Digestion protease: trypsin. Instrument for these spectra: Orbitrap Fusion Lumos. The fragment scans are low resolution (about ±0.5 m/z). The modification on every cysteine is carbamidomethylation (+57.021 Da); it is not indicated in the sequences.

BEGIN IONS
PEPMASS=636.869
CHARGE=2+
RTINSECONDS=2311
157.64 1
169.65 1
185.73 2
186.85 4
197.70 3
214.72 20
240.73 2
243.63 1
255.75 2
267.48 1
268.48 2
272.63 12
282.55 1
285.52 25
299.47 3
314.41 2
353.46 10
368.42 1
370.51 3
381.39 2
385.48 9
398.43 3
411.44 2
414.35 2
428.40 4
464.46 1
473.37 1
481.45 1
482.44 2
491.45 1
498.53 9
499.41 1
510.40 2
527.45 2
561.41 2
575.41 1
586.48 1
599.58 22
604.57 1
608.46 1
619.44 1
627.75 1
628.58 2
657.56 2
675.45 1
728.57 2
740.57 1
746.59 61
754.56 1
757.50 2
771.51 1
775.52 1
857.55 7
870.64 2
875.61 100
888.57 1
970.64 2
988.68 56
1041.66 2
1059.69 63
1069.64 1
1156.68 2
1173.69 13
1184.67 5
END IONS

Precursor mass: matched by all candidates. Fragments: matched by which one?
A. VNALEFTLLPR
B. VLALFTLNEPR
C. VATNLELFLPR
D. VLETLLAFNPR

Selected: A, VNALEFTLLPR. The matched b and y ions number 14 for A, 4 for B, 6 for C and 4 for D.

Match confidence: confident, 99%
Fragment annotation: {"y2": 272.63, "y3": 385.48, "y4": 498.53, "y5": 599.58, "y6": 746.59, "y7": 875.61, "y8": 988.68, "y9": 1059.69, "y10": 1173.69, "b3": 285.52, "b4": 398.43, "b5": 527.45, "y6-H2O": 728.57, "y7-H2O": 857.55, "y9-H2O": 1041.66, "b4-NH3": 381.39, "b6-NH3": 657.56, "a4": 370.51, "y4 M+1": 499.41}